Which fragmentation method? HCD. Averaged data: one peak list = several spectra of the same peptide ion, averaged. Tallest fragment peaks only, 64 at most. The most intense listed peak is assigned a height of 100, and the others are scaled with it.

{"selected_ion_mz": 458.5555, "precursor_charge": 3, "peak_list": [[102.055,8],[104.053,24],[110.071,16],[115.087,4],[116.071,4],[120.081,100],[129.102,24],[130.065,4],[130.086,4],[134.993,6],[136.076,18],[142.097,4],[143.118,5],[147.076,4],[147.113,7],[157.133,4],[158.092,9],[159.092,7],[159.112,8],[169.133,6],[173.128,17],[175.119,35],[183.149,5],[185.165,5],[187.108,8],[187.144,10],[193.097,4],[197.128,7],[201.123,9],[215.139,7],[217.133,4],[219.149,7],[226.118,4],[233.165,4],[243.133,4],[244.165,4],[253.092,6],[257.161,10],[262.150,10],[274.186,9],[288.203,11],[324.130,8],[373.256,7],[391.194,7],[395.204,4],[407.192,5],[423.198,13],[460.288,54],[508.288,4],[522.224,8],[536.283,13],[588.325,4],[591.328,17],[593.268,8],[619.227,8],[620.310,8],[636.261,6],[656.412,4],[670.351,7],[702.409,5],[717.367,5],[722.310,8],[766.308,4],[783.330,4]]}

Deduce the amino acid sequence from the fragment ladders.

With m/z 458.5555 and charge 3+, the precursor has a neutral mass of 1372.645 Da.

Here is the y series, read from the C-terminus and starting from water plus a proton (19.018):
y1 175.119: +156.101 = R
y2 274.186: +99.067 = V
y3 373.256: +99.070 = V
y4 460.288: +87.032 = S
y5 591.328: +131.040 = M
Last y ion to MH+: 782.32 = a gap, left open

Take a proton (1.007) as the start and read the b series from the N-terminus:
b? 407.192: +406.185 = a gap, left open
b? 522.224: +115.032 = D
b? 636.261: +114.037 = N
b? 783.330: +147.069 = F

Combined: [406.185 Da]DNFMSVVR. These steps give only the mass of each gap.

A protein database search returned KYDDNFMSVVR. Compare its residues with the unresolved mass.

- KYD: calculated 406.185, observed 406.185
Calculated mass 1372.645 Da; observed 1372.645 Da.

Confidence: 99%
Peak assignments: 104.053 imm. M; 120.081 imm. F; 136.076 imm. Y; 158.092 y(1)-NH3; 159.112 internal SV-CO; 175.119 y(1); 187.108 internal SV; 257.161 y(2)-NH3; 274.186 y(2); 373.256 y(3); 407.192 b(3); 460.288 y(4); 522.224 b(4); 591.328 y(5); 636.261 b(5); 766.308 b(6)-NH3; 783.330 b(6)